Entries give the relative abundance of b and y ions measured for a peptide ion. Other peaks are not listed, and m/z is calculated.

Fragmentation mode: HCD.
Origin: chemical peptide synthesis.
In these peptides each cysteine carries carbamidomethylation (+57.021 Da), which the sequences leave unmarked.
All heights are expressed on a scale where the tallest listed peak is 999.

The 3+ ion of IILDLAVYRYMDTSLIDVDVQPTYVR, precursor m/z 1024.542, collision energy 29
[635.351] 999 <y5>
[1191.600] 954 <y10>
[977.505] 628 <y8>
[763.410] 582 <y6>
[862.478] 525 <y7>
[1076.573] 464 <y9>
[1304.684] 380 <y11>
[227.175] 363 <b2>
[175.119] 264 <y1>
[455.286] 261 <b4>
[1423.226] 173 <y24²⁺>
[1466.771] 170 <b12>
[1654.851] 168 <b14>
[1057.641] 148 <b9>
[1252.628] 145 <y21²⁺>
[1567.819] 134 <b13>
[733.889] 116 <b12²⁺>
[340.259] 104 <b3>
[639.408] 97 <b6>

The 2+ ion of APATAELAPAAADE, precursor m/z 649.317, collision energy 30
[263.087] 999 <y2>
[725.383] 790 <b8>
[148.060] 576 <y1>
[654.346] 486 <b7>
[573.251] 465 <y6>
[893.473] 370 <b10>
[169.097] 317 <b2>
[240.134] 281 <b3>
[964.510] 170 <b11>
[412.219] 170 <b5>
[334.124] 156 <y3>
[541.262] 151 <b6>
[341.182] 121 <b4>
[644.289] 82 <y7>
[405.162] 81 <y4>
[1035.547] 67 <b12>
[822.436] 38 <b9>
[1150.574] 18 <b13>
[476.199] 17 <y5>

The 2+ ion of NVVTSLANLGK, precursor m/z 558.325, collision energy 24
[902.531] 999 <y9>
[214.119] 772 <b2>
[803.462] 725 <y8>
[313.187] 322 <b3>
[702.414] 228 <y7>
[502.298] 104 <y5>
[615.382] 73 <y6>
[414.235] 67 <b4>
[431.261] 62 <y4>
[147.113] 57 <y1>
[204.134] 45 <y2>
[451.769] 42 <y9²⁺>
[912.515] 26 <b9>
[317.218] 25 <y3>
[402.235] 15 <y8²⁺>

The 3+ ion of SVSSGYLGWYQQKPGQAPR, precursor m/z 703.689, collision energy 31
[961.979] 999 <y17²⁺>
[625.342] 799 <y6>
[708.363] 667 <y12²⁺>
[764.905] 518 <y13²⁺>
[187.108] 416 <b2>
[874.947] 310 <y15²⁺>
[918.463] 284 <y16²⁺>
[846.436] 251 <y14²⁺>
[175.119] 187 <y1>
[881.495] 185 <y8>
[1172.617] 184 <y10>
[679.852] 180 <y11²⁺>
[753.437] 173 <y7>
[1009.554] 140 <y9>
[272.172] 135 <y2>
[274.140] 100 <b3>
[586.812] 100 <y10²⁺>
[751.362] 97 <b8>
[343.209] 96 <y3>
[1415.718] 75 <y12>
[694.341] 64 <b7>

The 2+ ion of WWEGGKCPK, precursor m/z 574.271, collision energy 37
[775.377] 999 <y7>
[404.196] 899 <y3>
[646.334] 847 <y6>
[244.166] 598 <y2>
[961.456] 369 <y8>
[147.113] 231 <y1>
[373.166] 180 <b2>
[589.313] 125 <y5>
[481.232] 71 <y8²⁺>
[323.671] 65 <y6²⁺>
[532.291] 65 <y4>
[502.208] 21 <b3>
[388.192] 18 <y7²⁺>
[295.160] 16 <y5²⁺>
[744.346] 14 <b6>
[616.251] 8 <b5>

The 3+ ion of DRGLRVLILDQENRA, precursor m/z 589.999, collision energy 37
[576.348] 999 <b10²⁺>
[617.300] 535 <y5>
[518.835] 338 <b9²⁺>
[732.327] 335 <y6>
[360.199] 294 <y3>
[845.411] 276 <y7>
[704.899] 258 <b12²⁺>
[299.675] 216 <b5²⁺>
[640.378] 160 <b11²⁺>
[748.931] 141 <y13²⁺>
[462.293] 115 <b8²⁺>
[761.920] 92 <b13²⁺>
[405.751] 90 <b7²⁺>
[958.495] 84 <y8>
[489.242] 78 <y4>
[272.135] 64 <b2>
[1170.648] 34 <y10>
[1071.579] 31 <y9>
[442.241] 31 <b4>
[349.209] 30 <b6²⁺>
[246.156] 24 <y2>
[663.878] 14 <y11²⁺>
[720.420] 10 <y12²⁺>
[329.157] 8 <b3>
[423.209] 8 <y7²⁺>

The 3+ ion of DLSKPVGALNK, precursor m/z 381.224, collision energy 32
[698.420] 999 <y7>
[502.298] 708 <y5>
[147.113] 544 <y1>
[261.156] 411 <y2>
[349.713] 367 <y7²⁺>
[374.240] 308 <y3>
[601.367] 224 <y6>
[229.118] 197 <b2>
[445.277] 137 <y4>
[413.761] 41 <y8²⁺>
[541.298] 32 <b5>
[131.081] 25 <y2²⁺>
[457.277] 24 <y9²⁺>
[223.142] 17 <y4²⁺>
[251.653] 15 <y5²⁺>

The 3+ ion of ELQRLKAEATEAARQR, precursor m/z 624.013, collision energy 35
[175.119] 999 <y1>
[301.180] 888 <y5²⁺>
[451.744] 825 <y8²⁺>
[672.373] 681 <y12²⁺>
[615.831] 536 <y11²⁺>
[551.784] 420 <y10²⁺>
[968.552] 253 <b8>
[784.431] 245 <b14²⁺>
[848.460] 228 <b15²⁺>
[527.294] 212 <b4>
[303.178] 155 <y2>
[420.259] 154 <b7²⁺>
[730.395] 151 <y6>
[640.378] 151 <b5>
[601.353] 143 <y5>
[768.473] 142 <b6>
[839.510] 122 <b7>
[243.134] 121 <b2>
[416.225] 110 <y7²⁺>
[1269.680] 109 <b11>
[484.780] 91 <b8²⁺>
[750.424] 87 <y13²⁺>
[516.265] 85 <y9²⁺>
[831.443] 81 <y7>
[902.480] 69 <y8>
[265.662] 69 <y4²⁺>
[365.701] 68 <y6²⁺>
[1039.589] 64 <b9>
[530.316] 55 <y4>
[520.298] 51 <b9²⁺>
[570.822] 50 <b10²⁺>
[635.344] 49 <b11²⁺>

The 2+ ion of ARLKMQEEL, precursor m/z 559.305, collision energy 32
[493.758] 999 <b8²⁺>
[728.424] 633 <b6>
[857.466] 556 <b7>
[429.237] 488 <b7²⁺>
[469.325] 465 <b4>
[600.365] 372 <b5>
[132.102] 294 <y1>
[228.146] 185 <b2>
[341.230] 179 <b3>
[364.715] 166 <b6²⁺>
[986.509] 162 <b8>
[261.145] 68 <y2>
[890.465] 62 <y7>
[777.381] 40 <y6>
[649.286] 24 <y5>
[390.187] 24 <y3>
[518.246] 24 <y4>
[300.686] 20 <b5²⁺>

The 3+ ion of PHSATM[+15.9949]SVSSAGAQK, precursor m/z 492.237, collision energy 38
[648.331] 999 <y7>
[235.119] 548 <b2>
[474.267] 358 <y5>
[561.299] 305 <y6>
[403.230] 290 <y4>
[728.303] 204 <b7>
[275.171] 194 <y2>
[641.271] 172 <b6>
[147.113] 171 <y1>
[494.236] 167 <b5>
[577.280] 156 <y12²⁺>
[393.188] 136 <b4>
[346.208] 116 <y3>
[321.139] 109 <b6²⁺>
[322.151] 108 <b3>
[834.432] 60 <y9>
[747.400] 35 <y8>

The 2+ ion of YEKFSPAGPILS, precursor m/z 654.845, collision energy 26
[489.240] 999 <b9²⁺>
[219.134] 927 <y2>
[1090.557] 754 <b10>
[545.782] 706 <b10²⁺>
[654.382] 501 <y7>
[880.420] 444 <b8>
[655.309] 411 <b5>
[602.324] 351 <b11²⁺>
[293.113] 346 <b2>
[429.271] 197 <y4>
[823.398] 168 <b7>
[1016.578] 166 <y10>
[486.292] 155 <y5>
[440.714] 140 <b8²⁺>
[568.277] 116 <b4>
[421.208] 94 <b3>
[741.414] 72 <y8>
[888.483] 49 <y9>
[106.050] 29 <y1>
[752.361] 27 <b6>
[1145.620] 25 <y11>
[557.329] 22 <y6>
[977.473] 17 <b9>
[332.218] 14 <y3>
[1203.641] 10 <b11>
[573.314] 7 <y11²⁺>
[508.792] 5 <y10²⁺>
[376.684] 5 <b6²⁺>
[412.203] 3 <b7²⁺>

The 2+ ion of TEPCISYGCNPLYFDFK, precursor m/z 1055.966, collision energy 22
[940.921] 999 <y15²⁺>
[1510.667] 100 <y12>
[1260.572] 77 <y10>
[556.277] 57 <y4>
[929.477] 41 <y7>
[601.265] 39 <b5>
[1423.635] 38 <y11>
[294.181] 34 <y2>
[409.208] 31 <y3>
[719.340] 29 <y5>
[851.360] 21 <b7>
[1043.520] 19 <y8>
[1555.656] 19 <b13>
[1623.751] 18 <y13>
[231.098] 17 <b2>
[1203.550] 16 <y9>
[688.297] 15 <b6>
[488.181] 14 <b4>
[1182.455] 12 <b10>
[1392.592] 10 <b12>
[1068.412] 8 <b9>
[1702.724] 7 <b14>
[1005.442] 7 <y16²⁺>
[147.113] 6 <y1>
[908.382] 6 <b8>
[602.279] 4 <y9²⁺>
[1817.751] 4 <b15>
[1783.782] 3 <y14>
[892.395] 2 <y14²⁺>
[328.150] 2 <b3>
[832.424] 1 <y6>

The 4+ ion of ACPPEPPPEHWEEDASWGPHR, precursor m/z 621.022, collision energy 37
[466.252] 999 <y4>
[915.403] 535 <y15²⁺>
[232.075] 507 <b2>
[963.930] 481 <y16²⁺>
[175.119] 439 <y1>
[409.231] 429 <y3>
[810.401] 376 <y7>
[652.331] 350 <y5>
[1183.513] 274 <y10>
[739.363] 267 <y6>
[1054.470] 248 <y9>
[205.119] 181 <y3²⁺>
[925.427] 181 <y8>
[750.672] 143 <y19³⁺>
[1369.592] 134 <y11>
[312.178] 133 <y2>
[866.877] 133 <y14²⁺>
[326.669] 73 <y5²⁺>
[233.630] 72 <y4²⁺>
[610.605] 70 <y15³⁺>
[642.955] 47 <y16³⁺>

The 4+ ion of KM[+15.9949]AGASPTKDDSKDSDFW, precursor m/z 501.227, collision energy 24
[205.097] 999 <y1>
[599.937] 968 <b17³⁺>
[550.914] 535 <b16³⁺>
[512.572] 194 <b15³⁺>
[559.761] 171 <b11²⁺>
[562.265] 136 <b6>
[475.233] 125 <b5>
[720.818] 99 <y12²⁺>
[502.247] 81 <b10²⁺>
[352.166] 74 <y2>
[768.354] 71 <b15²⁺>
[603.277] 61 <b12²⁺>
[667.324] 49 <b13²⁺>
[760.366] 46 <b8>
[724.838] 45 <b14²⁺>
[825.867] 35 <b16²⁺>
[483.561] 31 <b14³⁺>
[281.636] 31 <b6²⁺>
[276.138] 30 <b2>
[404.196] 16 <b4>
[672.291] 14 <y11²⁺>
[533.570] 13 <y14³⁺>
[764.334] 11 <y13²⁺>
[444.734] 11 <b9²⁺>
[380.687] 11 <b8²⁺>
[330.163] 8 <b7²⁺>
[659.318] 8 <b7>
[442.693] 8 <y7²⁺>
[347.175] 8 <b3>
[238.120] 3 <b5²⁺>